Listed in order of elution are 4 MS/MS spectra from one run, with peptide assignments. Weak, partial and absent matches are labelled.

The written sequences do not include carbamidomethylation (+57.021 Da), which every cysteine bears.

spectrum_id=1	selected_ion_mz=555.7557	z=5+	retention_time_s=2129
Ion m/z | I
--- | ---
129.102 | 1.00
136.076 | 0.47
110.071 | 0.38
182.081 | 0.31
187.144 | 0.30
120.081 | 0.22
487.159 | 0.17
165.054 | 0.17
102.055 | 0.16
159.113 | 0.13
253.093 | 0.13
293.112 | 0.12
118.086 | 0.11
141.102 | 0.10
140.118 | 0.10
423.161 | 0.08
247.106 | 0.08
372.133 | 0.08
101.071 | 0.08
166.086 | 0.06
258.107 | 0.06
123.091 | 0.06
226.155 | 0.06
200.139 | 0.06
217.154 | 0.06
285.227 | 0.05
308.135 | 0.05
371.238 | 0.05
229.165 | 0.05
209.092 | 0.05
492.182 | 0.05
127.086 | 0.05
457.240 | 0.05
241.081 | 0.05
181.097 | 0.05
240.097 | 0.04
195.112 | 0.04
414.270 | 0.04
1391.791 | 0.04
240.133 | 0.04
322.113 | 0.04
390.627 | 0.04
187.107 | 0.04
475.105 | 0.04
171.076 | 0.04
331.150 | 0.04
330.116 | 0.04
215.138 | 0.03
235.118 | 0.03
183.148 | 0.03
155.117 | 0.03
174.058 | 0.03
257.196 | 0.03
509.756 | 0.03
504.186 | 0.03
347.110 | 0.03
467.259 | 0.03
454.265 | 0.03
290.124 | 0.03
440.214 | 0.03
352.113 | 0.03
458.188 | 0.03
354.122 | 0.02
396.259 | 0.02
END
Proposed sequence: no peptide assigned

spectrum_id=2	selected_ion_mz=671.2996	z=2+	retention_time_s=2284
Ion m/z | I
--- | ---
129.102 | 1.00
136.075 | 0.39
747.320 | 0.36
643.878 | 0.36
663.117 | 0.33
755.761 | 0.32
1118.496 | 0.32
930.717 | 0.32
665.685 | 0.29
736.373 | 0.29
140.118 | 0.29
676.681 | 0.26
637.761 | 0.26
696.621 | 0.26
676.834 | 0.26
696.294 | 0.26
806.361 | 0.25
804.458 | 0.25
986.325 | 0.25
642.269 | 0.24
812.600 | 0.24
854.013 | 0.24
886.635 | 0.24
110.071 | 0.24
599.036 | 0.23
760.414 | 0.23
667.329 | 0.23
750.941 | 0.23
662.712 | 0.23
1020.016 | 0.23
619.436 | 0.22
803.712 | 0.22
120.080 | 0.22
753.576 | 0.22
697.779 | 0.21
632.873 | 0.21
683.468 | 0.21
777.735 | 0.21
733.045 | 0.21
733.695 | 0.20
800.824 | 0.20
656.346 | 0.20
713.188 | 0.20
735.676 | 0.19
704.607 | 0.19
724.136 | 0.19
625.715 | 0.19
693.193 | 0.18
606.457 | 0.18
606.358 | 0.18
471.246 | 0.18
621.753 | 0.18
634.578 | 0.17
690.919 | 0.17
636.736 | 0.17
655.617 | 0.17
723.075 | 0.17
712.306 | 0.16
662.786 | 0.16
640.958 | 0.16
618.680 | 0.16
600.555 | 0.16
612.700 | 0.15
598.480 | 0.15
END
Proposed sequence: no confident match

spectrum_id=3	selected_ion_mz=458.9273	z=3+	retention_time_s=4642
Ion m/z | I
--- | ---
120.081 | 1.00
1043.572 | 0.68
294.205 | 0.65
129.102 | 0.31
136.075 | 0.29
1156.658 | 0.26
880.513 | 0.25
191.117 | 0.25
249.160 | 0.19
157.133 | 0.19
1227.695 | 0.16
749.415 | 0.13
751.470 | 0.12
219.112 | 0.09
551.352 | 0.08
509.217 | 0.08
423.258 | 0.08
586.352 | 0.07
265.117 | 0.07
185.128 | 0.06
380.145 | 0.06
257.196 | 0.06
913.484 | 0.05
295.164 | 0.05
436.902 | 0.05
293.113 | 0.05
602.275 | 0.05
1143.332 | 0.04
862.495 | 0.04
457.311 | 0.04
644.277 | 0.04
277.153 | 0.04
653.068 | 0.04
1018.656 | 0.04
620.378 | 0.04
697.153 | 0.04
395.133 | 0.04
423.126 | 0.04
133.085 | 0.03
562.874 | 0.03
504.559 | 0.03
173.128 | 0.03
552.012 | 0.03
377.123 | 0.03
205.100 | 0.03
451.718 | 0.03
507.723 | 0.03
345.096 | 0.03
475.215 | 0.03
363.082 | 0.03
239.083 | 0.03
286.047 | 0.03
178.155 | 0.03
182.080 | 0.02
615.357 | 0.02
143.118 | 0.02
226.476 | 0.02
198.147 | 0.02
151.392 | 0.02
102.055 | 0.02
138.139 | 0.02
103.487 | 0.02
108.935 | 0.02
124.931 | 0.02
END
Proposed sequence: FAIYESLKKYL
Certainty: 0.99
Lower-ranked matches: none in contention
Matched intensity: 61%; From protein: Solute carrier family 25 member 33 (SLC25A33, Q9BSK2)
Interpreted peaks:
295.164,y2
423.258,y3
551.352,y4
751.470,y6
880.513,y7
1043.572,y8
1156.658,y9
1227.695,y10
219.112,b2
277.153,y2-18
862.495,y7-18
191.117,a2
157.133,int(AI-28)
185.128,int(AI)
257.196,int(KK)
265.117,int(YE-28)
293.113,int(YE)
380.145,int(YES)
457.311,int(SLKK)
102.055,immonium E
120.081,immonium F
136.075,immonium Y

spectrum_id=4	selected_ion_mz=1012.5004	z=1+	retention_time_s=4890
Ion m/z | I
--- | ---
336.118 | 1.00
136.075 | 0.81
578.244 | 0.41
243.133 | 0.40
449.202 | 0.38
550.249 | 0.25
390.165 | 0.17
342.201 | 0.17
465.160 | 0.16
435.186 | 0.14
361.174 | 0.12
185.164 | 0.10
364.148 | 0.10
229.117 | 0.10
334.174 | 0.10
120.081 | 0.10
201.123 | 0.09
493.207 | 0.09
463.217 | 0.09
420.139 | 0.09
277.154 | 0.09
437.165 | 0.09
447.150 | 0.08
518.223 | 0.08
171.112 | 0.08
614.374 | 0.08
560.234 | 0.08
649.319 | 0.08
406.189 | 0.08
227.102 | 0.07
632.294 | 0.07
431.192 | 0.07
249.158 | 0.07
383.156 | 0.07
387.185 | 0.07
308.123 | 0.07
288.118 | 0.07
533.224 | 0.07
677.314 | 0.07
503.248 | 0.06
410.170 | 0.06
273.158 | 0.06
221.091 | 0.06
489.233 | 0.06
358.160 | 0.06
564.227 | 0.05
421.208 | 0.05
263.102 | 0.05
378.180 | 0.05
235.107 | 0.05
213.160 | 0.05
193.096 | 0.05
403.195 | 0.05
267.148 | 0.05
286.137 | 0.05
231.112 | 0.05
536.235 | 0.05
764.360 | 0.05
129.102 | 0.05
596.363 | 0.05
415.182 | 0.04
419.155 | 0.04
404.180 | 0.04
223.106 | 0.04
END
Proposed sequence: DGYLEVIGF
Certainty: 0.85
Lower-ranked matches: none in contention
Matched intensity: 50%
Interpreted peaks:
223.106,y2
336.118,b3
449.202,b4
578.244,b5
677.314,b6
431.192,b4-18
560.234,b5-18
308.123,a3
421.208,a4
550.249,a5
649.319,a6
334.174,int(GYL)
342.201,int(LEV)
463.217,int(GYLE)
120.081,immonium F
136.075,immonium Y

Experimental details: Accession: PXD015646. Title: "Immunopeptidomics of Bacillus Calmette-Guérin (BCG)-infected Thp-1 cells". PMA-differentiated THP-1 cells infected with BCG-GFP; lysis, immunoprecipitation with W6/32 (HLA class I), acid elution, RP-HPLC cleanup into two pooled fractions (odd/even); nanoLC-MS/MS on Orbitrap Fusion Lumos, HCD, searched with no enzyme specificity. Recorded for this sample: organism: Homo sapiens infected with Mycobacterium bovis BCG; strain: THP-1; material: macrophage-like cells (PMA-differentiated); treatment: infection with BCG-GFP; extract: HLA class I-bound peptides (W6/32 immunoprecipitation); fraction: pooled even HPLC fractions. Undigested sample; no protease applied. Instrument: Orbitrap Fusion Lumos.